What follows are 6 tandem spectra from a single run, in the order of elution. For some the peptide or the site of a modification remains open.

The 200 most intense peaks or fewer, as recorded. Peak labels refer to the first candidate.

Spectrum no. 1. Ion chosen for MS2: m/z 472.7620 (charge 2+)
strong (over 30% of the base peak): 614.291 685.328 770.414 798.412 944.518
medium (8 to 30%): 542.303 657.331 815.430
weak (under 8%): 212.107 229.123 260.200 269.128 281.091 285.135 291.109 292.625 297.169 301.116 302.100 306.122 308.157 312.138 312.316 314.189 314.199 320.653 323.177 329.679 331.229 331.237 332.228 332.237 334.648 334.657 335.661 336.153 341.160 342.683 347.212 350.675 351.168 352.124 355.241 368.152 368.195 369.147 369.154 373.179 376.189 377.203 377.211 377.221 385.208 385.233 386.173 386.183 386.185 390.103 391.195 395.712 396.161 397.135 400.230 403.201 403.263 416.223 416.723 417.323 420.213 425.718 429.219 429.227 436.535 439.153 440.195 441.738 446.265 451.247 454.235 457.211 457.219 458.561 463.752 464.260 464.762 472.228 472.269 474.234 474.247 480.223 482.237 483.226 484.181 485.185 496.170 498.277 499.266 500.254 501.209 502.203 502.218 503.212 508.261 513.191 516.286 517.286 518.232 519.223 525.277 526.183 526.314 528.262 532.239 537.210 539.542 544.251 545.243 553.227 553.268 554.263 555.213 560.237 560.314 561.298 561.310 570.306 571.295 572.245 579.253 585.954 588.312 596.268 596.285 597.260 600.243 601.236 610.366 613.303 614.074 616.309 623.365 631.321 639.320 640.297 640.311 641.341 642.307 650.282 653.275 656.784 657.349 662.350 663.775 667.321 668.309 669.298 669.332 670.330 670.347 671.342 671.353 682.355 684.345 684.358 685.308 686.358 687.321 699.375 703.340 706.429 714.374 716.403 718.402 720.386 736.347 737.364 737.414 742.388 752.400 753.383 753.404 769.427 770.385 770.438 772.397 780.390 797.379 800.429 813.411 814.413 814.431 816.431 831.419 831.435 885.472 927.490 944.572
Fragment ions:
m/z 260.200: y2 +LK
m/z 331.237: y3 +A
m/z 446.265: y4 +D
m/z 560.314: y5 +N
m/z 716.403: y6 +R
m/z 831.435: y7 +N[Deamidated]
m/z 416.223: y7^2+
m/z 229.123: b2 +LN[Deamidated]
m/z 499.266: b4 +RN
m/z 614.291: b5 +D
m/z 685.328: b6 +A
m/z 798.412: b7 +L
m/z 429.227: y4-NH3
m/z 542.303: y5-H2O
m/z 699.375: y6-NH3
m/z 813.411: y7-H2O
m/z 814.413: y7-NH3
m/z 368.195: b3-NH3
m/z 482.237: b4-NH3
m/z 596.285: b5-H2O
m/z 597.260: b5-NH3
m/z 667.321: b6-H2O
m/z 668.309: b6-NH3
m/z 334.657: b6-NH3^2+
m/z 780.390: b7-H2O
m/z 391.195: b7-NH3^2+
m/z 657.331: a6
m/z 770.414: a7
m/z 463.752: parent-H2O^2+
m/z 944.518: parent
m/z 301.116: internal-NDA
m/z 386.183: internal-N[Deamidated]RN
m/z 457.219: internal-RNDA
m/z 501.209: internal-N[Deamidated]RND
Best match: LN[Deamidated]RNDALK (confidence 98%)
Chemical formula: C39H69N13O14
Calculated monoisotopic mass: 943.5087 Da
Explained intensity: 71%

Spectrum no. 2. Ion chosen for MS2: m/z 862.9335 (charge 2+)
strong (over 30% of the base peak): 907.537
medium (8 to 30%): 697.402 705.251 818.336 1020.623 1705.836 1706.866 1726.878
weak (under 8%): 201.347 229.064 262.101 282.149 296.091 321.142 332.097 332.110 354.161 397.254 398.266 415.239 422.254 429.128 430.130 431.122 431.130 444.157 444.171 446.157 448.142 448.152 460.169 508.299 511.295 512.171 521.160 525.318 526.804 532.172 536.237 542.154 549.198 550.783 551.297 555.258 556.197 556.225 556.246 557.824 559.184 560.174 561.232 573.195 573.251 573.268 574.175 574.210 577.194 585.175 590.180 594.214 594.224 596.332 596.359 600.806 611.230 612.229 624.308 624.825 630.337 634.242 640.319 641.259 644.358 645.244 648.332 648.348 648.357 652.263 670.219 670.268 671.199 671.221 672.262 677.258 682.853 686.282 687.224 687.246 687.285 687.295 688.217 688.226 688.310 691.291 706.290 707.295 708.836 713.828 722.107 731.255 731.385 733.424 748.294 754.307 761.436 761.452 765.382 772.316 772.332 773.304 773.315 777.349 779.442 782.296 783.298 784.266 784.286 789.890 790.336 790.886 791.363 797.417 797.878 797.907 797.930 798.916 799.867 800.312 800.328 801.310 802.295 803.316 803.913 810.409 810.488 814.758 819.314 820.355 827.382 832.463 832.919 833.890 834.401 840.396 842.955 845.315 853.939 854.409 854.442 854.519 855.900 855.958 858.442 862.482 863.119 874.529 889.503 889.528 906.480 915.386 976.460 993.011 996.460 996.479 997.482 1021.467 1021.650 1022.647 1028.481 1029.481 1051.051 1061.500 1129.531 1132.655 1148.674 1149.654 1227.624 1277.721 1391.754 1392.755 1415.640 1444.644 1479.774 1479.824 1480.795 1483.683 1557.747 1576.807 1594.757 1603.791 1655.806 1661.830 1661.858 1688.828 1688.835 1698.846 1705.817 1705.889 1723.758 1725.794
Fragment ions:
m/z 397.254: y3 +HLK
m/z 525.318: y4 +Q
m/z 596.359: y5 +A
m/z 697.402: y6 +T
m/z 810.488: y7 +L
m/z 907.537: y8 +P
m/z 1020.623: y9 +I
m/z 1148.674: y10 +Q
m/z 1277.721: y11 +Q[Deamidated]
m/z 1479.774: y13 +SD
m/z 797.417: y14^2+ +N
m/z 448.152: b4
m/z 577.194: b5 +Q[Deamidated]
m/z 705.251: b6 +Q
m/z 818.336: b7 +I
m/z 915.386: b8 +P
m/z 1028.481: b9 +L
m/z 1129.531: b10 +T
m/z 789.890: b14^2+
m/z 889.528: y8-H2O
m/z 731.385: y13-H2O^2+
m/z 1576.807: y14-NH3
m/z 229.064: b2-NH3
m/z 431.122: b4-NH3
m/z 559.184: b5-H2O
m/z 560.174: b5-NH3
m/z 687.246: b6-H2O
m/z 688.217: b6-NH3
m/z 800.328: b7-H2O
m/z 801.310: b7-NH3
m/z 549.198: a5
m/z 677.258: a6
m/z 853.939: parent-H2O^2+
m/z 332.110: internal-SDQ[Deamidated]
m/z 446.157: internal-NSDQ[Deamidated]
m/z 460.169: internal-SDQ[Deamidated]Q
m/z 648.348: internal-PLTAQH
m/z 854.442: parent-H2O^2+ isotope
m/z 1029.481: b9 isotope
Best match: MNSDQ[Deamidated]QIPLTAQHLK (confidence 99%)
Chemical formula: C73H121N21O25S
Calculated monoisotopic mass: 1723.8563 Da
Explained intensity: 50%

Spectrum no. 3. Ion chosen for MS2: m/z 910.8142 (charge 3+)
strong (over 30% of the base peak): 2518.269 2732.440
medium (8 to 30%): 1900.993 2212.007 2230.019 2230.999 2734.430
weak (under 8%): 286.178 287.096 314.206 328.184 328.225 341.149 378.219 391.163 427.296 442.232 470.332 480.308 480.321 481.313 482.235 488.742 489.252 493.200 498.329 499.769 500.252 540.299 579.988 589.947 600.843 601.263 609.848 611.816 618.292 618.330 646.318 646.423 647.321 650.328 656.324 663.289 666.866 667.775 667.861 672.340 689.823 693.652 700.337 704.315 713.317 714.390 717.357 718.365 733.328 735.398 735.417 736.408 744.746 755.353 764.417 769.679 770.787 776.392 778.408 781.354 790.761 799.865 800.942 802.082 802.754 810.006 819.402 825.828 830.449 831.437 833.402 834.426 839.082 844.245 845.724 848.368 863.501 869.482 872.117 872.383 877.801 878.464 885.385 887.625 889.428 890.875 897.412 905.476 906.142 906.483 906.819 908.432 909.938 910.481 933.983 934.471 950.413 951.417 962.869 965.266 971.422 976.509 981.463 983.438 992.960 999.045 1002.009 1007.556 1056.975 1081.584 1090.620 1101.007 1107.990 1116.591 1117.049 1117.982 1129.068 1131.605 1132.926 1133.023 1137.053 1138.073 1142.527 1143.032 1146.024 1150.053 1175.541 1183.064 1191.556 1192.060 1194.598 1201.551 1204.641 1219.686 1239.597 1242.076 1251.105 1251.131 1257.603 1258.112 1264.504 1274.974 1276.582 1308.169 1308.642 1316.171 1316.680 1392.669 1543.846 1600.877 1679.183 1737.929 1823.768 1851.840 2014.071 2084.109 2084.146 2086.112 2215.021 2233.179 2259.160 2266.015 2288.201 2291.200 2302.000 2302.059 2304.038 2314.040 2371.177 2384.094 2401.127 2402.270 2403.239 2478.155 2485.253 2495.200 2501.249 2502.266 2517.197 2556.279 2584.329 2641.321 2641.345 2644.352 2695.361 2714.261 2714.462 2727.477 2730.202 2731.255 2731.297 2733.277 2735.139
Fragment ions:
m/z 735.398: y6
m/z 863.501: y7 +K
m/z 1090.620: y9 +NL
m/z 1219.686: y10 +Q[Deamidated]
m/z 1543.846: y13 +PIN
m/z 1600.877: y14 +G
m/z 800.942: y14^2+
m/z 1737.929: y15 +H
m/z 869.482: y15^2+
m/z 1900.993: y16 +Y
m/z 2014.071: y17 +I
m/z 1007.556: y17^2+
m/z 1116.591: y19^2+ +FA
m/z 2403.239: y21 +NG
m/z 2518.269: y22 +D
m/z 1316.171: y23^2+ +I
m/z 328.184: b3 +VID
m/z 442.232: b4 +N
m/z 646.318: b6 +GF
m/z 717.357: b7 +A
m/z 830.449: b8 +I
m/z 934.471: b17^2+
m/z 2485.253: b22
m/z 2584.329: b23 +V
m/z 328.225: y3-NH3
m/z 999.045: y17-NH3^2+
m/z 2501.249: y22-NH3
m/z 1251.131: y22-NH3^2+
m/z 700.337: b7-NH3
m/z 391.163: internal-FEN
m/z 736.408: y6 isotope
m/z 1316.680: y23^2+ isotope
m/z 2502.266: y22-NH3 isotope
Best match: VIDNGFAIYHGPINQ[Deamidated]NLKFENVVK (confidence 55%); VIDNGFAIYHGPIN[Deamidated]QNLKFENVVK (confidence 40%)
The site of the modification is ambiguous.
From protein: 1-phosphatidylinositol phosphodiesterase (D1632_04085, A0A3M7LGE2)
Taxon: Chryseobacterium nematophagum

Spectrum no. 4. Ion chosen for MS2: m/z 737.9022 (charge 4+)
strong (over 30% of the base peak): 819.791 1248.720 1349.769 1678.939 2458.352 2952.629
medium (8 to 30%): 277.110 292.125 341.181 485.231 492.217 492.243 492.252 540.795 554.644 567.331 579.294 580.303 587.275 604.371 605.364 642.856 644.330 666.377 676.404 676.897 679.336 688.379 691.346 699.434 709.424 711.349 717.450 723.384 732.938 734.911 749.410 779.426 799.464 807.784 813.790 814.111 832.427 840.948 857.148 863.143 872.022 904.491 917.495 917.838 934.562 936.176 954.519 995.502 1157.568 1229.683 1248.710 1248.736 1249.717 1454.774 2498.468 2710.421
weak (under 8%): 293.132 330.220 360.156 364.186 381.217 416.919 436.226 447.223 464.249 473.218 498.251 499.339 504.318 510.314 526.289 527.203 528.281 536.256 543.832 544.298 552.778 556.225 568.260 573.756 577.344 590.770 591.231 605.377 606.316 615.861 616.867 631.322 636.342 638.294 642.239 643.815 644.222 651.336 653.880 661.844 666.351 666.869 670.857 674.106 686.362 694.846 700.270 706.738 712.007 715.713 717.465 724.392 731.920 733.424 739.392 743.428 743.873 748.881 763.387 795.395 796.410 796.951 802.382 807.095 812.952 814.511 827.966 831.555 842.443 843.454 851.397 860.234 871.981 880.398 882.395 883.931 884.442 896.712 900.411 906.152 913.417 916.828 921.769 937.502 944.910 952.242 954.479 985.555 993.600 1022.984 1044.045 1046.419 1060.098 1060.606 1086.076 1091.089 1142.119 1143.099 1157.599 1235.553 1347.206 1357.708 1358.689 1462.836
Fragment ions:
m/z 604.371: y5
m/z 717.450: y6 +L
m/z 993.600: y8 +YI
m/z 1248.720: y11 +PGT
m/z 416.919: y11^3+
m/z 1349.769: y12 +T
m/z 1462.836: y13 +L
m/z 731.920: y13^2+
m/z 1678.939: y15 +SE
m/z 636.342: y17^3+ +DI
m/z 819.791: y22^3+
m/z 916.828: y24^3+ +YQ
m/z 954.519: y25^3+ +I
m/z 364.186: b3 +SIY
m/z 492.243: b4 +Q
m/z 832.427: b7 +PN[Deamidated]K
m/z 1157.599: b10 +PID
m/z 579.294: b10^2+
m/z 1357.708: b12 +IS
m/z 743.873: b13^2+ +E
m/z 699.434: y6-H2O
m/z 567.331: y10-H2O^2+
m/z 615.861: y11-H2O^2+
m/z 666.377: y12-H2O^2+
m/z 666.869: y12-NH3^2+
m/z 842.443: b15-NH3^2+
m/z 464.249: a4
m/z 341.181: internal-PN[Deamidated]K
m/z 526.289: internal-PIDIS
m/z 666.351: internal-PN[Deamidated]KPID
m/z 605.377: y5 isotope
m/z 1249.717: y11 isotope
Best match: SIYQPN[Deamidated]KPIDISELTPGTYILTIKDK (confidence 90%)
Chemical formula: C135H218N30O43
Calculated monoisotopic mass: 2947.5794 Da
Explained intensity: 29%
From protein: Aminopeptidase N (D1632_13225, A0A3M7L965)
Taxon: Chryseobacterium nematophagum

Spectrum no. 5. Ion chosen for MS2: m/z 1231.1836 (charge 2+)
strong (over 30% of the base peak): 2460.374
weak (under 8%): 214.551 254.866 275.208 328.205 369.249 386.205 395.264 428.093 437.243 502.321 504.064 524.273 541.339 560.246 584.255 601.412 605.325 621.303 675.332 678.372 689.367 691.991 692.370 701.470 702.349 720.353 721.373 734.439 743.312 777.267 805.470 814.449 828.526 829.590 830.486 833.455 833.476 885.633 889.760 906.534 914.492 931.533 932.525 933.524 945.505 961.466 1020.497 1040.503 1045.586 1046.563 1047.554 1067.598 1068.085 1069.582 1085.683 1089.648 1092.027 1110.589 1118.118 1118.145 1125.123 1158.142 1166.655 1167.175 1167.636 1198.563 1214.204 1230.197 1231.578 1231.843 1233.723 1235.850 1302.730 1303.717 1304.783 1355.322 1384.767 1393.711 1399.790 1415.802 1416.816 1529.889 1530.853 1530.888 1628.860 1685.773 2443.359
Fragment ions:
m/z 275.208: y2 +KK
m/z 601.412: y5 +VLN
m/z 1085.683: y10
m/z 1067.598: y20^2+
m/z 720.353: b7
m/z 833.455: b8 +L
m/z 932.525: b9 +V
m/z 1047.554: b10 +N[Deamidated]
m/z 1158.142: b22^2+
m/z 702.349: b7-H2O
m/z 914.492: b9-H2O
Best match: N[Deamidated]LVTGAYLVN[Deamidated]ITDEAGKVVLNKK (confidence 30%); N[Deamidated]LVTGAYLVNITDEAGKVVLNKK isolated at M+1 (confidence 15%); N[Deamidated]LVTGAYLVNITDEAGKVVLN[Deamidated]KK (confidence 5%)

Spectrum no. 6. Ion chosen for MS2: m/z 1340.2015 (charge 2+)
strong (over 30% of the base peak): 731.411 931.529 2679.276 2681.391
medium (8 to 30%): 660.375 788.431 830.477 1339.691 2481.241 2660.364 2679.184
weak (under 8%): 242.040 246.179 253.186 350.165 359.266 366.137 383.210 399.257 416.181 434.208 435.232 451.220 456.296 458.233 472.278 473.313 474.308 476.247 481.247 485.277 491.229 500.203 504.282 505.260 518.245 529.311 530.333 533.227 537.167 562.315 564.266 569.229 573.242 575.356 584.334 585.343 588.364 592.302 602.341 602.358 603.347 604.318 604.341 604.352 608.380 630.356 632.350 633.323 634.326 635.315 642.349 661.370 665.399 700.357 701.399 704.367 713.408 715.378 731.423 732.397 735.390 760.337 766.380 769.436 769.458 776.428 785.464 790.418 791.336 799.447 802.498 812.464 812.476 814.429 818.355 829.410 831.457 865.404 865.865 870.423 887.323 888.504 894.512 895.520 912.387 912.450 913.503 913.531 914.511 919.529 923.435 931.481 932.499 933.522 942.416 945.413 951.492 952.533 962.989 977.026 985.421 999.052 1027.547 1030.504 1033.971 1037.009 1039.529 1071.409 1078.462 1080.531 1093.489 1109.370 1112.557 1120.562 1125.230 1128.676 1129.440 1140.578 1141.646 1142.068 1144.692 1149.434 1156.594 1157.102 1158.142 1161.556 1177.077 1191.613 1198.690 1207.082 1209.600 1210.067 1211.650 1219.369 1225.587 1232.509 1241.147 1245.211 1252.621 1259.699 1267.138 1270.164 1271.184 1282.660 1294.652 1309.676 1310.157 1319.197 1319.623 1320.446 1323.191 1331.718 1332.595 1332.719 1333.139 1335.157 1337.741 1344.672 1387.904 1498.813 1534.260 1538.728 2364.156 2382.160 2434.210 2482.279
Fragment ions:
m/z 246.179: y2 +VK
m/z 359.266: y3 +L
m/z 473.313: y4 +N
m/z 602.358: y5 +E
m/z 788.431: y6 +W
m/z 951.492: y7 +Y
m/z 1080.531: y8 +E
m/z 1252.621: y10 +AT
m/z 1538.728: y13 +GNN[Deamidated]
m/z 1112.557: y20^2+
m/z 2382.160: y22 +TG
m/z 2481.241: y23 +V
m/z 399.257: b4
m/z 603.347: b6 +GF
m/z 660.375: b7 +G
m/z 731.411: b8 +A
m/z 830.477: b9 +V
m/z 931.529: b10 +T
m/z 1141.646: b12 +PI
m/z 1198.690: b13 +G
m/z 1498.813: b16 +NN[Deamidated]A
m/z 2434.210: b23
m/z 584.334: y5-H2O
m/z 1030.504: y19-NH3^2+
m/z 2364.156: y22-H2O
m/z 585.343: b6-H2O
m/z 642.349: b7-H2O
m/z 713.408: b8-H2O
m/z 812.464: b9-H2O
m/z 913.503: b10-H2O
m/z 575.356: a6
m/z 914.511: b10-H2O isotope
Best match: VVVTGFGAVTPIGNN[Deamidated]ATEYWENLVK (confidence 50%); VVVTGFGAVTPIGN[Deamidated]NATEYWENLVK (confidence 45%)
The site of the modification is ambiguous.
From protein: 3-oxoacyl-[acyl-carrier-protein] synthase 2 (fabF, A0A3M7L5S0)
Taxon: Chryseobacterium nematophagum

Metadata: The sample was prepared from Chryseobacterium nematophagum. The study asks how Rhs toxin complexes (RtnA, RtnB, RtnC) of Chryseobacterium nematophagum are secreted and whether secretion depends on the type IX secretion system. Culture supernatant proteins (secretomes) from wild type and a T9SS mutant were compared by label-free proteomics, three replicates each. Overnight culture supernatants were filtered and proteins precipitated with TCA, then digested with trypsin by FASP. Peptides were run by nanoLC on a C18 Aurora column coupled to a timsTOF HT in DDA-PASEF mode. The sample: material: culture supernatant (secreted proteins); genotype: wild type; time: overnight culture; extract: TCA precipitation. Digestion enzyme: trypsin. Mass spectrometer used: timsTOF HT.